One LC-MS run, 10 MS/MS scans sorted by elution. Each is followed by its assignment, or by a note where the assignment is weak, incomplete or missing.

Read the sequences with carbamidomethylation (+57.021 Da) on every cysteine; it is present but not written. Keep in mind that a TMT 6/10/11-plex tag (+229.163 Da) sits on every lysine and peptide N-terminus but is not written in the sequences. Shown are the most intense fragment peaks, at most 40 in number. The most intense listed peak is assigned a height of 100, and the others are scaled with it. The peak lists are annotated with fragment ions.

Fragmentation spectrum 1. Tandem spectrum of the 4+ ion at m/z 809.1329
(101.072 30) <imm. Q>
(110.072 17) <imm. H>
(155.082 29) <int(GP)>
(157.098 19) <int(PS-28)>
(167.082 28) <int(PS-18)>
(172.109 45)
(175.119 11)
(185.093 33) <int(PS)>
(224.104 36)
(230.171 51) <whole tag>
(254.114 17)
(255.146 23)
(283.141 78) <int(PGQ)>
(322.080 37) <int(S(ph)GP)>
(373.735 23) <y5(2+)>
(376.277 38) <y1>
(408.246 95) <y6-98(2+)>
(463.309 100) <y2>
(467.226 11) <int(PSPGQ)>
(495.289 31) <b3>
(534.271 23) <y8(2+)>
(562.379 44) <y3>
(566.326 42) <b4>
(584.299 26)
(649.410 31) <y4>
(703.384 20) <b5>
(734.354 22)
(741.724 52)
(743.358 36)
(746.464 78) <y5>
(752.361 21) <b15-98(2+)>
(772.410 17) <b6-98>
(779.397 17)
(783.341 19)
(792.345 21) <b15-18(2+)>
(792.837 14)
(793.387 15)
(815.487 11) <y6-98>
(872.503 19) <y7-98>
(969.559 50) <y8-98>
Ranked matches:
* GAHAHS(ph)GPTSAGSSSVPSPGQPGS(ph)PSVSK: very weak, 20%
* GAHAHSGPTSAGSSS(ph)VPSPGQPGS(ph)PSVSK: very weak, 15%
* GAHAHSGPTSAGSS(ph)SVPSPGQPGS(ph)PSVSK: very weak, 15%
* GAHAHSGPTSAGS(ph)SSVPSPGQPGS(ph)PSVSK: very weak, 15%
These differ only in where the modification sits.

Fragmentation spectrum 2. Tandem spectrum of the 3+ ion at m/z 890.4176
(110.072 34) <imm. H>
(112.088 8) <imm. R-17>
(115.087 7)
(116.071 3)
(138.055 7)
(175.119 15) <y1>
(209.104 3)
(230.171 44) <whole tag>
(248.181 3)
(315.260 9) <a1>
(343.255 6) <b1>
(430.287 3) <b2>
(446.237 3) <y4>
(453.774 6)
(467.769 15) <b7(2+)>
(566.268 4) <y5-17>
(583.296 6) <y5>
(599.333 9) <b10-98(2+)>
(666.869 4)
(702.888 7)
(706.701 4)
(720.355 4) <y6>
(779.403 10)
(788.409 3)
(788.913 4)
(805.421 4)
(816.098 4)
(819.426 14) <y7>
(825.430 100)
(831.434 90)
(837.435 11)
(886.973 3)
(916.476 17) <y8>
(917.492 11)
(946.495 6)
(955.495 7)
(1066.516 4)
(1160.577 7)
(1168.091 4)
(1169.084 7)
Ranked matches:
* LSYAGGRPPS(ph)YAGS(ph)PVHHAAER: moderate, 75%
* LSYAGGRPPS(ph)Y(ph)AGSPVHHAAER: very weak, 10%
* LSYAGGRPPSY(ph)AGS(ph)PVHHAAER: very weak, 5%
These differ only in where the modification sits.

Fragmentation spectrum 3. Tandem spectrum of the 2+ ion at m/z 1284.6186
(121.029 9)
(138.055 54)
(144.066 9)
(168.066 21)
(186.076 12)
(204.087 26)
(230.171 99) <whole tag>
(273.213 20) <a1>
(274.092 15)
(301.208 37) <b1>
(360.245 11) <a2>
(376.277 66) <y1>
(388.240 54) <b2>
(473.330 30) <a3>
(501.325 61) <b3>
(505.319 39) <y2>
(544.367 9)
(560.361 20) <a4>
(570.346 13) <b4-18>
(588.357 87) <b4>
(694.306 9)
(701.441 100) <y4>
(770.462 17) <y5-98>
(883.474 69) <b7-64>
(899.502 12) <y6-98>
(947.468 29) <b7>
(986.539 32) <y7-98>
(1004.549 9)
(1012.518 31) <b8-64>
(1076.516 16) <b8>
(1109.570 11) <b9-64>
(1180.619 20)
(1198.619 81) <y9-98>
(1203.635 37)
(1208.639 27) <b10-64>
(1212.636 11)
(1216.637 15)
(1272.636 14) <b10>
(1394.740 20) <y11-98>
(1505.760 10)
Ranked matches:
* ASLSPM(ox)DEPVPDSES(ph)PVEK: very strong, 98%

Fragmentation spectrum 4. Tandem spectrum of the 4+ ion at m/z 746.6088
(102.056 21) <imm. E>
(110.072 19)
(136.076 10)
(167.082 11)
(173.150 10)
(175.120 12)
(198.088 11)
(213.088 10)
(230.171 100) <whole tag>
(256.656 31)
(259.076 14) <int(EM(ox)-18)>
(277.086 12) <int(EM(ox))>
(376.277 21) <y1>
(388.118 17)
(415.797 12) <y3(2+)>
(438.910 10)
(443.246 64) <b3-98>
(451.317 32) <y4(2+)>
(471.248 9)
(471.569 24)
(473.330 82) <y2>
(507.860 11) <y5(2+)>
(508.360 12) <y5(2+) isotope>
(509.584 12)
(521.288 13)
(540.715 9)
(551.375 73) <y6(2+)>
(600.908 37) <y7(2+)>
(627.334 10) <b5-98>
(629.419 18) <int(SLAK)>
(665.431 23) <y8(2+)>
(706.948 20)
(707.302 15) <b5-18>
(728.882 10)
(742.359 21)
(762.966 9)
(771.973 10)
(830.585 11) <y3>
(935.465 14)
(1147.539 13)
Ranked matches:
* SGS(ph)PSDNS(ph)GAEEM(ox)EVSLAKPK: strong, 85%
* S(ph)GSPSDNS(ph)GAEEM(ox)EVSLAKPK: very weak, 10%
These differ only in where the modification sits.

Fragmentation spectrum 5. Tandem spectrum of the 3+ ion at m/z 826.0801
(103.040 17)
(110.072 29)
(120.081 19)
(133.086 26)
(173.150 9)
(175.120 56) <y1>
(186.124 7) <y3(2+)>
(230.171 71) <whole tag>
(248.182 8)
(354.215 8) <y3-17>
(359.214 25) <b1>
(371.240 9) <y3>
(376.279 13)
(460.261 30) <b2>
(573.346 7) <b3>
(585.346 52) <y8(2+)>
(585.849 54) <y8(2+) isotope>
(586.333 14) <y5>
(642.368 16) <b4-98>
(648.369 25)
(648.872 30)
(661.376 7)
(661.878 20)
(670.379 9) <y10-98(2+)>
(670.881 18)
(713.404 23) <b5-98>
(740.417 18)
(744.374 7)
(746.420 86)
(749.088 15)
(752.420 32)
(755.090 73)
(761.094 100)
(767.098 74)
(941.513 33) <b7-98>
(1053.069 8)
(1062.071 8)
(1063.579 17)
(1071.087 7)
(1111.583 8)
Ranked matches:
* ETIS(ph)AIDTS(ph)PKENTPVR: moderate, 80%
* ETIS(ph)AIDT(ph)SPKENTPVR: very weak, 15%
These differ only in where the modification sits.

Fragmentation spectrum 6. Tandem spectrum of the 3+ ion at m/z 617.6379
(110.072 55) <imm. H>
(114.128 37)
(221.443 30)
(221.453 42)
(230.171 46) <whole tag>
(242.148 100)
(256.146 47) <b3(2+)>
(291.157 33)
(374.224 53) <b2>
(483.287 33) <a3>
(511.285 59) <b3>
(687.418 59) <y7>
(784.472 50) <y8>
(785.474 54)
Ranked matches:
* GSHSQSSS(ph)PGALTLGR: weak, 55%
* GSHS(ph)QSSSPGALTLGR: very weak, 15%
* GSHSQSS(ph)SPGALTLGR: very weak, 10%
* GSHSQS(ph)SSPGALTLGR: very weak, 5%
These differ only in where the modification sits.

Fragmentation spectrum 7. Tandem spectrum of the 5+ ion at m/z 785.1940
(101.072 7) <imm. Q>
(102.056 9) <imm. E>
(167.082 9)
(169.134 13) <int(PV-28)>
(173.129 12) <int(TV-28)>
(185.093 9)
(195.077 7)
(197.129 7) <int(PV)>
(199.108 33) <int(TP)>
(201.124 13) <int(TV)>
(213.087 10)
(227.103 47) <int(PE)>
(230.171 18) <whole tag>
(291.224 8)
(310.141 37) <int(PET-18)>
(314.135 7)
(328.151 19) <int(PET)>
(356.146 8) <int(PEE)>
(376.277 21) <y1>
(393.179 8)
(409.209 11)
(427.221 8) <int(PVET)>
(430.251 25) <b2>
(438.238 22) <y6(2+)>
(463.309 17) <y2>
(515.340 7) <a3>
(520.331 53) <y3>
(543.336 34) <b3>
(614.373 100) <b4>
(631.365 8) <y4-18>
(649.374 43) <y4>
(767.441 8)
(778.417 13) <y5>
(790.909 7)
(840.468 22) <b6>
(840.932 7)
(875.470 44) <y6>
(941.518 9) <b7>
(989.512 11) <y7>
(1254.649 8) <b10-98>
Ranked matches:
* AELAPETTET(ph)PVETPETVQATDLSLNPEEGSK: weak, 45%
* AELAPETT(ph)ETPVETPETVQATDLSLNPEEGSK: very weak, 25%
* AELAPETTETPVET(ph)PETVQATDLSLNPEEGSK: very weak, 10%
These differ only in where the modification sits.

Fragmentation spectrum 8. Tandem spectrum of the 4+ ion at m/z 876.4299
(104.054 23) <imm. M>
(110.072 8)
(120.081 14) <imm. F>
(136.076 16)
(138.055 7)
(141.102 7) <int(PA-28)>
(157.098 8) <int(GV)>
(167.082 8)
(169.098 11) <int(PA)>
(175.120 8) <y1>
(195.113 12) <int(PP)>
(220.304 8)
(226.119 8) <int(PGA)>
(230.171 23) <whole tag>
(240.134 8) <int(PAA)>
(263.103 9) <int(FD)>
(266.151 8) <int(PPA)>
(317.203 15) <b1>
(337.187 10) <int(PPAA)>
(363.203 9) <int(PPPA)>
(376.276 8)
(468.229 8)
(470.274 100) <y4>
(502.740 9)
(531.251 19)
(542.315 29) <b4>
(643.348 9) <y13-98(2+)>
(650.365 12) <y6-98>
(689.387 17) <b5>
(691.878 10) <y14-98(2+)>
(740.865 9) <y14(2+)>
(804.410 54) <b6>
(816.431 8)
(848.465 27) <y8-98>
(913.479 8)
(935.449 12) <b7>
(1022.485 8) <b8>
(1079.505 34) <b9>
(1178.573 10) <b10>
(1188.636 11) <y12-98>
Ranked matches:
* SPGAFDMSGVGGSLAESVGSPPPAATPTPT(ph)PPTR: moderate, 70%
* SPGAFDMSGVGGSLAESVGSPPPAATPT(ph)PTPPTR: very weak, 15%
These differ only in where the modification sits.

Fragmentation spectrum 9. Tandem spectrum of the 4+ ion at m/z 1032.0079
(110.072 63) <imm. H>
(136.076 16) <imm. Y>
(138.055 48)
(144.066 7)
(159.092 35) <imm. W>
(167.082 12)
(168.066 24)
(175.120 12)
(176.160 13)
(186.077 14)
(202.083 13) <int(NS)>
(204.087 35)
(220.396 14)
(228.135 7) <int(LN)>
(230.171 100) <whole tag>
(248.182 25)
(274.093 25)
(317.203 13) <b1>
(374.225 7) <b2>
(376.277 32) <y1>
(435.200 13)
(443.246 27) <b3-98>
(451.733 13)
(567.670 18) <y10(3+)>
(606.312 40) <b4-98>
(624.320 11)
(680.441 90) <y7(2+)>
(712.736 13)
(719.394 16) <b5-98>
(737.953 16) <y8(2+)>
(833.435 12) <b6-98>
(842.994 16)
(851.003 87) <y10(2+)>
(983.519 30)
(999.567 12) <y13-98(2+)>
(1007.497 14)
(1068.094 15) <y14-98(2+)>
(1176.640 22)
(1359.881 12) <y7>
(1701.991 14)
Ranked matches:
* SGS(ph)YLNSSINSAWSEHS(ph)LDPEDIRDELKK: moderate, 80%

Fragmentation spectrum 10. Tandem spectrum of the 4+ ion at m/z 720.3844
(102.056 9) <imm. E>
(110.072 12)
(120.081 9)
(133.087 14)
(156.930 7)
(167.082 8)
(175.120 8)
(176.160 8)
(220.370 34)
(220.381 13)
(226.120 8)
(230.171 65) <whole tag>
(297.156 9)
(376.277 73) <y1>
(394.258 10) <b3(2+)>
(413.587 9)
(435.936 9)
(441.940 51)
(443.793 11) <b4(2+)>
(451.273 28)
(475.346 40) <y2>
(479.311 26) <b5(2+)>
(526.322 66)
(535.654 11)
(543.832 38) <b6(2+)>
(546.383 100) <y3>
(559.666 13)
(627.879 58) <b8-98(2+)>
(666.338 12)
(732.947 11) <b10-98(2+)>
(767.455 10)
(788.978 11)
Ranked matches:
* AKEVAEVS(ph)PLSAANM(ox)S(ph)IAVK: weak, 60%
* AKEVAEVS(ph)PLS(ph)AANM(ox)SIAVK: very weak, 25%
These differ only in where the modification sits.

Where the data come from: Source organism: Mus musculus. Experimental condition: method: TMT labelled, phosphopeptide enrichment, LC-MS/MS. Protein cleavage by trypsin. Fragmented by HCD.